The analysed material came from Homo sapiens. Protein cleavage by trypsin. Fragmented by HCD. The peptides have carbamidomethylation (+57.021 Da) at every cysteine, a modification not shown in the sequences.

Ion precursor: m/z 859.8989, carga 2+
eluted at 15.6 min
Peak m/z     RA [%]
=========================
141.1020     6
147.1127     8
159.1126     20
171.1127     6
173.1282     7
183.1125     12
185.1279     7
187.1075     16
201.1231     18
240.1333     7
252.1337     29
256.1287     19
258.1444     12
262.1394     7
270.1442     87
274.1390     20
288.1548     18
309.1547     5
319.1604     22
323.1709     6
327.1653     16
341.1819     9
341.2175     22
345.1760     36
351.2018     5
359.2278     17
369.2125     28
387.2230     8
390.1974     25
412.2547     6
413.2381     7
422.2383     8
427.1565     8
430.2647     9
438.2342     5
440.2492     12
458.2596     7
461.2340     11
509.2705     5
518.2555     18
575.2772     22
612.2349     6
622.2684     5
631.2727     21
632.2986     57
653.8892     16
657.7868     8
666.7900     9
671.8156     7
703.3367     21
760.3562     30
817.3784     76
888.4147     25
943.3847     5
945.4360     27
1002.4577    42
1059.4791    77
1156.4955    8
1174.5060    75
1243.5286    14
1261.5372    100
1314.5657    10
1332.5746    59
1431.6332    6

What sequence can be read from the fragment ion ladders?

The precursor ion at m/z 859.8989 carries charge 2+, so its neutral mass is 1717.783 Da.

For the y series, read from the C-terminus and start from water plus a proton (19.018):
y1 147.1127: +128.0949 = K
y2 262.1394: +115.0267 = D
y3 319.1604: +57.0210 = G
y4 390.1974: +71.0370 = A
y5 461.2340: +71.0366 = A
y6 518.2555: +57.0215 = G
y7 575.2772: +57.0217 = G
y8 632.2986: +57.0214 = G
y9 703.3367: +71.0381 = A
y10 760.3562: +57.0195 = G
y11 817.3784: +57.0222 = G
y12 888.4147: +71.0363 = A
y13 945.4360: +57.0213 = G
y14 1002.4577: +57.0217 = G
y15 1059.4791: +57.0214 = G
y16 1174.5060: +115.0269 = tentatively D
y17 1261.5372: +87.0312 = S
y18 1332.5746: +71.0374 = A
y19 1431.6332: +99.0586 = V
From the last y ion up to MH+: 287.16 = a gap, perhaps M + R

b ions: N-terminus first, starting mass one proton (1.007):
b2 201.1231: +200.1158 = a gap, perhaps L/I + S, or T + V
b3 288.1548: +87.0317 = S
b4 387.2230: +99.0682 = V
b5 458.2596: +71.0366 = A

Together the steps give [200.1158 Da]SVAS[115.0269 Da]GGGAGGAGGGAAGDK, with each open stretch written as its mass.

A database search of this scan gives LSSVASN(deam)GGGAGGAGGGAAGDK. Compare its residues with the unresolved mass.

LS accounts for the 200.1158 gap (calc. 200.116).
N(deam) accounts for the 115.0269 gap (calc. 115.027).
Peptide mass: 1717.787 Da (calculated).

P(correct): 99%
What each peak is: 147.11: y1; 262.14: y2; 319.16: y3; 390.20: y4; 461.23: y5; 518.26: y6; 575.28: y7; 632.30: y8; 703.34: y9; 760.36: y10; 817.38: y11; 888.41: y12; 945.44: y13; 1002.46: y14; 1059.48: y15; 1174.51: y16; 1261.54: y17; 631.27: y17(2+); 1332.57: y18; 666.79: y18(2+); 1431.63: y19; 201.12: b2; 288.15: b3; 387.22: b4; 458.26: b5; 1156.50: y16-H2O; 1243.53: y17-H2O; 622.27: y17-H2O(2+); 1314.57: y18-H2O; 657.79: y18-H2O(2+); 183.11: b2-H2O; 270.14: b3-H2O; 369.21: b4-H2O; 440.25: b5-H2O; 173.13: a2; 359.23: a4; 430.26: a5; 159.11: internal SV-CO; 171.11: internal VA; 187.11: internal SV; 240.13: internal SVA-H2O; 256.13: internal SSV-H2O; 258.14: internal SVA; 274.14: internal SSV; 345.18: internal SSVA